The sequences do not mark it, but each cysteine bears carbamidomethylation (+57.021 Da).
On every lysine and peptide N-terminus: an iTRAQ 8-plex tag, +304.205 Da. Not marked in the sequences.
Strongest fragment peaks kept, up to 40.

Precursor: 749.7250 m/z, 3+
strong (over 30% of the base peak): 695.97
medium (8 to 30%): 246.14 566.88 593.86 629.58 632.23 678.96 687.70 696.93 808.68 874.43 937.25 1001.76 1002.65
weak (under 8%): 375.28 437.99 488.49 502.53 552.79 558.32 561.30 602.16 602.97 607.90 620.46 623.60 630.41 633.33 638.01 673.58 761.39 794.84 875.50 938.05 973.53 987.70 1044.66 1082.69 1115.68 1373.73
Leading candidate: RRQEEEAAVLEAGEEAR
Estimated confidence: high, 99%
Other possibilities: none
Modified residues: only the fixed ones
Elemental formula: C85[13C]7H155N30[15N]O34
Calculated mass: 2246.1558 Da
Bonds covered: 9 of 16
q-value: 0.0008
Protein match: Myosin heavy chain 14 (Myh14, A0A8I6A9A3)
Position in protein: 1440-1456
Observed mass: 2246.153 Da
Stretches of unproven order: R1-E5, V9-L10, G13-E14, A16-R17
What each peak is: 246.14 (y2); 375.28 (y3); 502.53 (b5++); 558.32 (y11++); 561.30 (y5); 566.88 (b6++); 632.23 (y6); 633.33 (y6 M+1); 638.01 (b8++); 687.70 (b9++ or y13++); 761.39 (y7); 808.68 (b11++); 874.43 (y8 or b4); 937.25 (b14++); 973.53 (y9); 1001.76 (b15++); 1044.66 (y10)

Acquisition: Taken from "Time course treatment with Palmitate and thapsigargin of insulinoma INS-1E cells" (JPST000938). Source organism: Rattus rattus. The sample: material: INS-1E insulinoma cells; strain: INS-1E. The proteins had been digested by trypsin. The fragmentation method was CID, and the measurements were made on LTQ Orbitrap Velos. MS2 resolution: low (0.5 m/z tolerance).